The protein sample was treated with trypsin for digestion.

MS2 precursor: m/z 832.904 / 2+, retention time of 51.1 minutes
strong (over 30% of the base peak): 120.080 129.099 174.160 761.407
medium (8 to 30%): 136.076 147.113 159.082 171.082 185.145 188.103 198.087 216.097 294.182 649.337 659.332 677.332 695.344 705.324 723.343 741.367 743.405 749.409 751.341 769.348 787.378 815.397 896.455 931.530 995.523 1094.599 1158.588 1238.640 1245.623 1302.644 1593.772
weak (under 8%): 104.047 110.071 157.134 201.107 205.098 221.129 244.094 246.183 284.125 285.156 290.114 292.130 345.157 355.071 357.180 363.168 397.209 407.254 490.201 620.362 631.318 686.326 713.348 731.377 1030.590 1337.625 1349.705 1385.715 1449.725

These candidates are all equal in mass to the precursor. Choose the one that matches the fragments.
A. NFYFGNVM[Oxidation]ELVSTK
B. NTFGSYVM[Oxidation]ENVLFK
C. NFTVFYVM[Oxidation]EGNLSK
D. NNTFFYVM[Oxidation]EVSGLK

NTFGSYVM[Oxidation]ENVLFK, candidate B. Matching the b and y ions to the spectrum gives 1 for A, 12 for B, 3 for C and 1 for D.

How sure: 0.99
Labelled peaks: imm(F) (120.080), imm(Y) (136.076), y1 (147.113), a2 (188.103), b2-H2O (198.087), b2 (216.097), internal FGS (292.130), y2 (294.182), b3-H2O (345.157), b3 (363.168), b5-NH3 (490.201), y6 (749.409), b7-H2O (751.341), b7 (769.348), y7 (896.455), y8-CH4SO (931.530), y8 (995.523), y9 (1158.588), y11-CH4SO (1238.640), y10 (1245.623), y11 (1302.644), y12-CH4SO (1385.715), y12 (1449.725)